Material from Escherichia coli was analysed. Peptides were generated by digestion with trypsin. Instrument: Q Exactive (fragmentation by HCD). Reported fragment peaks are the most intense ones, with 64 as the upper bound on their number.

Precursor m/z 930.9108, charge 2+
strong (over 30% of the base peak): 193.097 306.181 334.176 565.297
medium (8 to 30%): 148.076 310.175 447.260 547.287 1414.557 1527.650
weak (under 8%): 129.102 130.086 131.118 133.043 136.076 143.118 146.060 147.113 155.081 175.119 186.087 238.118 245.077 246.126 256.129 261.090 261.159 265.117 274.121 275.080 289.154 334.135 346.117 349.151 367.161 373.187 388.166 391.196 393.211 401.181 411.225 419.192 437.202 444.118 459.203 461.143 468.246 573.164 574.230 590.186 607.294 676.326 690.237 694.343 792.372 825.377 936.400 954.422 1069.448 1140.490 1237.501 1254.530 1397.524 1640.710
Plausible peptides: {"[Carbamidomethyl]-YLLC[Carbamidomethyl]NADEMEPGTYK": "85%"}
Mods: carbamidomethylation on the N-terminus and carbamidomethylation on C4 | Chemical formula: C80H121N19O28S2 | Calculated mass: 1859.8070 Da | Explained intensity: 89% | Observed mass: 1859.807 Da | Residues whose order the peaks leave open: none
Labelled peaks: 147.113 is y1 | 310.175 is y2 | 411.225 is y3 | 468.246 is y4 | 565.297 is y5 | 694.343 is y6 | 825.377 is y7 | 954.422 is y8 | 1069.448 is y9 | 1140.490 is y10 | 1254.530 is y11 | 1414.557 is y12 | 1527.650 is y13 | 1640.710 is y14 | 334.176 is b2 | 447.260 is b3 | 607.294 is b4 | 792.372 is b6 | 129.102 is y1-H2O | 130.086 is y1-NH3 | 393.211 is y3-H2O | 547.287 is y5-H2O | 676.326 is y6-H2O | 1237.501 is y11-NH3 | 1397.524 is y12-NH3 | 193.097 is a1 | 306.181 is a2 | 155.081 is PG internal | 186.087 is NA internal | 238.118 is PGT-H2O internal | 245.077 is DE internal | 246.126 is LC[Carbamidomethyl]-CO internal | 256.129 is PGT internal | 261.090 is EM internal | 265.117 is TY internal | 274.121 is LC[Carbamidomethyl] internal | 275.080 is C[Carbamidomethyl]N internal | 346.117 is C[Carbamidomethyl]NA internal | 388.166 is LC[Carbamidomethyl]N internal | 419.192 is PGTY internal | 459.203 is LC[Carbamidomethyl]NA internal | 461.143 is C[Carbamidomethyl]NAD internal | 133.043 is immonium C(cam) | 136.076 is immonium Y